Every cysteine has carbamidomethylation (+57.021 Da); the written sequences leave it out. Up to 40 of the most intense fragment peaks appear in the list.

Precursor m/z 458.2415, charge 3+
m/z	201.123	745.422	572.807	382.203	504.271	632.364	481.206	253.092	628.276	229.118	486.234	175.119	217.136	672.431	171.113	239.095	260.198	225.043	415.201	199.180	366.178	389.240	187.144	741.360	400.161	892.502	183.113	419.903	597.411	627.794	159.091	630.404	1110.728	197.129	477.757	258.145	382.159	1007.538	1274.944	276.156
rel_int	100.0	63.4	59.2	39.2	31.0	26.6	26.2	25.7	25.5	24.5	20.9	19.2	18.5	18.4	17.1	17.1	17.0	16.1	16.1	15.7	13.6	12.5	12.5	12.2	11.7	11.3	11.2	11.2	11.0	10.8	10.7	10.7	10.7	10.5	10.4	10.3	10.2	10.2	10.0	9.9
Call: DLHDFIKDLEK
Certainty: 0.99
Competing matches: nothing close
PTMs: none
Formula: C62H97N15O20
Calculated mass: 1371.7034 Da
Mass error: -0.6 ppm
Explained intensity: 55%
Bonds covered: 9 of 10
Protein's organism: Aquifex aeolicus
Observed mass: 1371.703 Da
Stretches of unproven order: E10-K11
Identified fragments:
201.123 a2
229.118 b2
253.092 internal HD
258.145 y2-H2O
276.156 y2
366.178 b3
382.203 y9+++
389.240 y3
400.161 internal HDF
419.903 y10+++
481.206 b4
504.271 y4
572.807 y9++
628.276 b5
632.364 y5
741.360 b6
1007.538 y8

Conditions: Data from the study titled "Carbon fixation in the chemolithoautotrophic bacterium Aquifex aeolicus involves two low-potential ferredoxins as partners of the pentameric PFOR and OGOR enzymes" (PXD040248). Biological source: Aquifex aeolicus. Recorded for this sample: strain: VF5; material: cells; medium: SME mineral medium with thiosulfate under H2/CO2; time: late exponential phase; extract: total protein extract (5% SDS), S-Trap digestion. Enzymatic digestion was performed using trypsin. The measurements used Q Exactive as the mass spectrometer and HCD for fragmentation.